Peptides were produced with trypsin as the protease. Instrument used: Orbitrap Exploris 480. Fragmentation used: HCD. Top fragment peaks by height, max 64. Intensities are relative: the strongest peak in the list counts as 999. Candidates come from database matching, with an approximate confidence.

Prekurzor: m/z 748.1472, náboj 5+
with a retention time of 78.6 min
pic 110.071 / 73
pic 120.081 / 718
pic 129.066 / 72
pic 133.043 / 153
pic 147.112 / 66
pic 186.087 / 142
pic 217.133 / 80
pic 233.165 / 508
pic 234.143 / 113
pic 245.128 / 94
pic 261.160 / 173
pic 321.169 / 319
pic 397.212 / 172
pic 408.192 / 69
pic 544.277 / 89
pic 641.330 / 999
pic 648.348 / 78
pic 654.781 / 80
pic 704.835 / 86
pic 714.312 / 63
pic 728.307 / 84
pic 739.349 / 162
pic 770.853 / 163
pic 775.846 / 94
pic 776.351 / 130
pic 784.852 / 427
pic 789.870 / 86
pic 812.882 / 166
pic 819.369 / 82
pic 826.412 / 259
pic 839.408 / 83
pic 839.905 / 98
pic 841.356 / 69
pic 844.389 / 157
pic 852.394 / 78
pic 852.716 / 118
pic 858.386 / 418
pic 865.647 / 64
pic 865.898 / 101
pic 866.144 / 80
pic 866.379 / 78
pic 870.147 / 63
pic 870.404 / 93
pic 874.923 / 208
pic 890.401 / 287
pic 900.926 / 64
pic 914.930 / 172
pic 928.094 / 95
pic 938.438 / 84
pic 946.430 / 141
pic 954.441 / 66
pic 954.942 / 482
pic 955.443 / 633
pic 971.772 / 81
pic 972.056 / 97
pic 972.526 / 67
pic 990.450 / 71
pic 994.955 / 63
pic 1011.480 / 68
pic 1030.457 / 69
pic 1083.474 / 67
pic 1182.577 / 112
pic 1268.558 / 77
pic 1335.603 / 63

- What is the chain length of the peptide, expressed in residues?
  31 residues long.

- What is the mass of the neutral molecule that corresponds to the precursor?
  By the relation M = (m/z − 1.00728) × 5, M is 3735.700 Da.

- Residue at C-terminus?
  K, that is, lysine.

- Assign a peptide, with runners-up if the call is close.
  FIEALGHTWHDTC[Carbamidomethyl]FIC[Carbamidomethyl]AVC[Carbamidomethyl]HVNLEGQPFYSK
Chance of being right: 99%

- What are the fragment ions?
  {"110.071": "immonium H", "120.081": "immonium F", "133.043": "immonium C(cam)", "147.112": "y1", "186.087": "internal GQ", "217.133": "internal PF-CO", "233.165": "a2", "234.143": "y2", "245.128": "internal PF", "261.160": "b2", "321.169": "y5++", "397.212": "y3", "408.192": "internal PFY", "544.277": "y4", "641.330": "y5", "704.835": "b12++", "775.846": "b13-H2O++", "776.351": "b13-H2O++ M+1", "784.852": "b13++", "789.870": "y13++", "819.369": "b20+++", "826.412": "y7", "839.408": "y14++", "839.905": "y14++ M+1", "852.394": "b21+++", "858.386": "b14++", "874.923": "y15++", "890.401": "b22+++", "914.930": "b15++", "928.094": "b23+++", "938.438": "y8-NH3", "946.430": "y16-NH3++", "954.942": "y16++", "955.443": "y8", "990.450": "y24+++", "994.955": "b16++", "1011.480": "y17++", "1030.457": "b17++", "1182.577": "y10"}

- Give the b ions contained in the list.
  b2, b12, b13, b14, b15, b16, b17, b20, b21, b22 and b23.